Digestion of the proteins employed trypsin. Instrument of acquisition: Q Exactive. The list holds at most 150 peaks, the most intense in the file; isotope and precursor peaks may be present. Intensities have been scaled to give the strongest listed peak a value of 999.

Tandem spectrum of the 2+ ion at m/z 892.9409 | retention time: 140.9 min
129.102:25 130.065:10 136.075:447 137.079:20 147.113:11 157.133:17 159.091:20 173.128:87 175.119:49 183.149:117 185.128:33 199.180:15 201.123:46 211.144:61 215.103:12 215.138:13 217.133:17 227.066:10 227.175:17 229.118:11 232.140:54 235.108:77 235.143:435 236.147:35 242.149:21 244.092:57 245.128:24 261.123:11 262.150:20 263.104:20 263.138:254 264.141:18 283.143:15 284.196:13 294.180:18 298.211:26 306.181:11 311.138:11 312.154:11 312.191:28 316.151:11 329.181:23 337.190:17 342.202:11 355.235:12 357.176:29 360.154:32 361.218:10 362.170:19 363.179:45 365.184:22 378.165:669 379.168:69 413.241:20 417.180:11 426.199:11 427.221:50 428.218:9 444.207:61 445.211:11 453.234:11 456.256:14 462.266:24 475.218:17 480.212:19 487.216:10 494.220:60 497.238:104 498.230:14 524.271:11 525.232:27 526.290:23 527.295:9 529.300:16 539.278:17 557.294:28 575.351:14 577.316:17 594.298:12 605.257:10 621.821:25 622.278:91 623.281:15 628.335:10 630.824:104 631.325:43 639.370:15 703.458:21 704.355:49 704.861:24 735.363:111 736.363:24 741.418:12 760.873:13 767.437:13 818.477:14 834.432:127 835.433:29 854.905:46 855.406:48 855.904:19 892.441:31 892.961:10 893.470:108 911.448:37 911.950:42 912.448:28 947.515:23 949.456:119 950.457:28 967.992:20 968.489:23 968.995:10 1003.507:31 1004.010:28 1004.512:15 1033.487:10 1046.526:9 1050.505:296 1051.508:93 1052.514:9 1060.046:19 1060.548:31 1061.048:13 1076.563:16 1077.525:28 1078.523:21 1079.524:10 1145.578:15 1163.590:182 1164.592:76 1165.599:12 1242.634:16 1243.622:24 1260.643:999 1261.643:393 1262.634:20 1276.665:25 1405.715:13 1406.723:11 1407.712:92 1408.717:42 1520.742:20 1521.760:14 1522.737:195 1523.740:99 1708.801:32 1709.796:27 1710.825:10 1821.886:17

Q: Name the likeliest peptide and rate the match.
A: {"YVDFPITDVLQMMGR": "firm, 99%"}

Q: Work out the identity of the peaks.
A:
y11: 1260.643
b3: 378.165
imm. Y: 136.075
a2: 235.143
y11 isotope: 1261.643
b9: 1050.505
b2: 263.138
y13: 1522.737
b10: 1163.590
y7: 834.432
y8: 949.456
int PI-CO: 183.149
b6: 735.363
a4: 497.238
y11^2: 630.824
y13 isotope: 1523.740
b9 isotope: 1051.508
y12: 1407.712
b5: 622.278
int DF-CO: 235.108
b10 isotope: 1164.592
b3 isotope: 379.168
int PI: 211.144
y4: 494.220
y2: 232.140
int PITD: 427.221
y12^2: 704.355
y1: 175.119
y3: 363.179
y11^2 isotope: 631.325
y12 isotope: 1408.717
a2 isotope: 236.147
b3-H2O: 360.154
y7 isotope: 835.433
int PIT: 312.191
y8 isotope: 950.457
b4: 525.232
y11-H2O^2: 621.821
b2-H2O: 245.128
y12^2 isotope: 704.861
y11-NH3: 1243.622
b6 isotope: 736.363
int PITDV: 526.290
int LQ: 242.149
imm. Y isotope: 137.079
int DF: 263.104
int VDF: 362.170
b2 isotope: 264.141
int PIT-H2O: 294.180
y11-H2O: 1242.634
b5 isotope: 623.281
int PITDVL: 639.370
b10-H2O: 1145.578
int IT: 215.138
b10 2nd isotope: 1165.599
int VD: 215.103
int TDV: 316.151
y9-NH3: 1033.487
y5-NH3: 605.257
b9 2nd isotope: 1052.514
int PITDV isotope: 527.295
Probable co-eluting peptide: SLQDIIAILGMDELSEEDKLTVSR/3 at m/z 892.47, with b2 201.123, y2 262.150, b3 329.181, y3 361.218, b4 444.207, y4 462.266, b5 557.294, y5 575.351, y8 947.515, y11 1276.665, y12 1405.715, y13 1520.742, y15 1708.801, y16 1821.886